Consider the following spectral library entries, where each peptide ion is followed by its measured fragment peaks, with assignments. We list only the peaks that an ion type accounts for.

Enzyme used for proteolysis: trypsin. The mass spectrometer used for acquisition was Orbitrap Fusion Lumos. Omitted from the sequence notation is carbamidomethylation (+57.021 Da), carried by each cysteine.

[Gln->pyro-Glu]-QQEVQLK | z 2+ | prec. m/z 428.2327
84.047: 42 a1, 84.084: 24 K-NH3 immonium, 129.100: 26 y1-H2O, 130.086: 36 y1-NH3, 147.113: 68 y1
223.073: 39 b2-NH3, 240.102: 96 b2, 260.191: 100 y2, 339.170: 45 internal QEV-H2O, 357.178: 30 internal QEV
369.147: 73 b3, 371.230: 57 y3-NH3, 388.253: 69 y3, 468.203: 24 b4, 487.328: 48 y4
598.346: 39 y5-H2O, 616.358: 93 y5, 709.372: 42 b6
Estimated probability: 0.99

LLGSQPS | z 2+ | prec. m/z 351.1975
84.043: 12 Q-NH3 immonium, 86.096: 42 L/I immonium, 101.072: 18 Q immonium, 106.048: 9 y1, 185.094: 15 y2-H2O
199.179: 100 a2, 203.096: 86 y2, 227.174: 55 b2, 255.104: 15 internal GSQ-H2O, 273.112: 16 internal GSQ
284.196: 17 b3, 353.209: 15 b4-H2O, 371.212: 10 b4, 386.194: 13 internal LGSQ, 457.202: 9 y5-H2O
481.295: 9 b5-H2O, 482.267: 11 b5-NH3, 499.270: 9 b5
Estimated probability: 0.98

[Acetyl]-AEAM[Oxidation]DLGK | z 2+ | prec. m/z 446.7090
86.057: 28 a1, 86.094: 28 L/I immonium, 147.114: 31 y1, 186.124: 43 y2-H2O, 204.130: 100 y2
314.141: 32 b3, 317.222: 75 y3, 432.236: 64 y4, 579.294: 32 y5, 586.332: 67 y6-CH4SO
650.326: 90 y6, 761.359: 24 y7-H2O, 779.346: 29 y7
Estimated probability: 0.99